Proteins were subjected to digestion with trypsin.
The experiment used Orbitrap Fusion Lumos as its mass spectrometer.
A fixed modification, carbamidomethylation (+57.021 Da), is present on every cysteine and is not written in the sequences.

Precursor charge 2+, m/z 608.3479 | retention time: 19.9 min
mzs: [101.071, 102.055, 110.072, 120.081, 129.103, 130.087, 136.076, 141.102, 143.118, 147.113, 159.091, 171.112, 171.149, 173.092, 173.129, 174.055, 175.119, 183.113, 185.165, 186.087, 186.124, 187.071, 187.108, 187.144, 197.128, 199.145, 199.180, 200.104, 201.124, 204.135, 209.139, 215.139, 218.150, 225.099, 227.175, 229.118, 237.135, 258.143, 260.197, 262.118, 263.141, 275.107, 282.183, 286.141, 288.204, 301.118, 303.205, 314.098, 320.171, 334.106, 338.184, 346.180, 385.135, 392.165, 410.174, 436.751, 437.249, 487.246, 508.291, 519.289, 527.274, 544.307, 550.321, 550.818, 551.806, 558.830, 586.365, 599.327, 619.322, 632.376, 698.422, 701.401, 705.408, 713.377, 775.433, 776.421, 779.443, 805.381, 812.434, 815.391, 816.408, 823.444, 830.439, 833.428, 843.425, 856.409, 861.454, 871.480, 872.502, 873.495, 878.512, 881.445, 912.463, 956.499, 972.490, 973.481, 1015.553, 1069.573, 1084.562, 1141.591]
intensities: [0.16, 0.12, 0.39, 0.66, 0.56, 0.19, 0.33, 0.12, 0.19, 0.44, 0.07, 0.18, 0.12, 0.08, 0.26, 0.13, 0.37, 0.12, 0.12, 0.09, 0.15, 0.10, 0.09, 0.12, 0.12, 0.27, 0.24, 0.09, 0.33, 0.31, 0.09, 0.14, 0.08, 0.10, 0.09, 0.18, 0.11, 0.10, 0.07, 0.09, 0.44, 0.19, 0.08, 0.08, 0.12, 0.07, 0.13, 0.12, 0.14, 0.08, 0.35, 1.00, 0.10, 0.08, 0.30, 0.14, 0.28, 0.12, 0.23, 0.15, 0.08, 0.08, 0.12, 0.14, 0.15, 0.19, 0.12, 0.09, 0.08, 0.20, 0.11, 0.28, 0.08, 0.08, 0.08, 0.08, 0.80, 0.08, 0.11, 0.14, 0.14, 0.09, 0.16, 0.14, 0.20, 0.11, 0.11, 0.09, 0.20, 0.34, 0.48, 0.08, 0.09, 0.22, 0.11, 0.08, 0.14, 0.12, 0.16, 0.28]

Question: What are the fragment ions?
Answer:
175.119  y1
519.289  y5
632.376  y6
779.443  y7
878.512  y8
508.291  y9(2+)
551.806  y10(2+)
201.124  b2
338.184  b3
437.249  b4
183.113  b2-H2O
320.171  b3-H2O
173.129  a2
258.143  internal ISG
110.072  imm. H
120.081  imm. F

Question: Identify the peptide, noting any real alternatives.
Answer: ISHVFLSISGR
Confidence in the match: 99%

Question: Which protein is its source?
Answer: Cell division protein FtsA (ftsA, Q9KPH0), residues 76 to 86.

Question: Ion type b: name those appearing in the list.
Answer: b2, b3 and b4.